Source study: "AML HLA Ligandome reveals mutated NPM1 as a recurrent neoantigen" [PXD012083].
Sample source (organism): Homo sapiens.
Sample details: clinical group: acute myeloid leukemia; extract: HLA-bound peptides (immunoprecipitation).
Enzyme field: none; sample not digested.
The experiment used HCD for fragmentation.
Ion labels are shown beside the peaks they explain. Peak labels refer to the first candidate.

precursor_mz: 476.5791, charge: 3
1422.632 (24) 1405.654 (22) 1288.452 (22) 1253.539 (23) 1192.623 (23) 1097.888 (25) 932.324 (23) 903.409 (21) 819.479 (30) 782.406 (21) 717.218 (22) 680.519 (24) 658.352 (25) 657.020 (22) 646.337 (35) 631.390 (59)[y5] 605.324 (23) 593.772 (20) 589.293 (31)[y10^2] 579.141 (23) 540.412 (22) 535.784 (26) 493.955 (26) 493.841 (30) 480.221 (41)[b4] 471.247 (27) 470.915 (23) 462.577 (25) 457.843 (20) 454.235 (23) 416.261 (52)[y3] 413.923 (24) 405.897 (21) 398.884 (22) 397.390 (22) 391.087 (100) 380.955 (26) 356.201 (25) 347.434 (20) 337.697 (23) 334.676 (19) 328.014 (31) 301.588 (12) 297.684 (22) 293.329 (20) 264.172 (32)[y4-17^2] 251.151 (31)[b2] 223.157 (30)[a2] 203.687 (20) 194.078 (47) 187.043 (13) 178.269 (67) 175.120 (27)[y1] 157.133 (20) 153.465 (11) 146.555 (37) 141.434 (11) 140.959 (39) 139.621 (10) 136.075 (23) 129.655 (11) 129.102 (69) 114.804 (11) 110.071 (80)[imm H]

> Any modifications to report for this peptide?
No, none.

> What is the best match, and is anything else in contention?
- HLNDESTSKQIR (prob. 99%)

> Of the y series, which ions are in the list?
y1, y3, y5 and y10.

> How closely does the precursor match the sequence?
The calculated value is m/z 476.5794, and the resulting error is -0.7 ppm.

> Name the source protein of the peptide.
CYFIP-related Rac1 interactor A (CYRIA, Q9H0Q0), residues 308 to 319.

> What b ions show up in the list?
b2 and b4.